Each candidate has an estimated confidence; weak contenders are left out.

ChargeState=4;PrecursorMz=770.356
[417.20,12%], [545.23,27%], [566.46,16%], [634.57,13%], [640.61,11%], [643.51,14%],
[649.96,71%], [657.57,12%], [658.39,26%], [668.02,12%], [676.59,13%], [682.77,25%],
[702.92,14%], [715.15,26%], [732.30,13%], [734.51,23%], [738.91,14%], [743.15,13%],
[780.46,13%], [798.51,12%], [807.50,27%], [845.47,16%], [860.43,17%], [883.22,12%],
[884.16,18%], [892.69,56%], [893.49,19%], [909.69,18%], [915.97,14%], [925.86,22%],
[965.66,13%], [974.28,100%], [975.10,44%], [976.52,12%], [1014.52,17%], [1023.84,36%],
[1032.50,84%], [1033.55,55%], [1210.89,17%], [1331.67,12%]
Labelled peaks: 417.20: y3, 545.23: y4, 566.46: y10 2+, 657.57: b11 2+, 658.39: y5, 715.15: b12 2+, 860.43: y7, 892.69: b16 2+, 915.97: y25 3+, 974.28: b17 2+, 1014.52: y9-H2O, 1023.84: b18 2+, 1032.50: y9, 1033.55: y9 iso1, 1210.89: b22 2+, 1331.67: b24 2+
Putative IDs:
  FWEVISDEHGIDPSGN[+0.9840]YVGDSDLQLER | tentative, 45%

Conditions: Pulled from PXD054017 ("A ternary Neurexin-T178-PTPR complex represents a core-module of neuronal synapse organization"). The study's record names Mus musculus and Rattus norvegicus. Experimental condition: material: brain membrane fraction; treatment: affinity purification with anti-RTN4R; method: Orbitrap Elite, CID top10. enzyme=trypsin. Fragment m/z values are accurate only to about 0.5.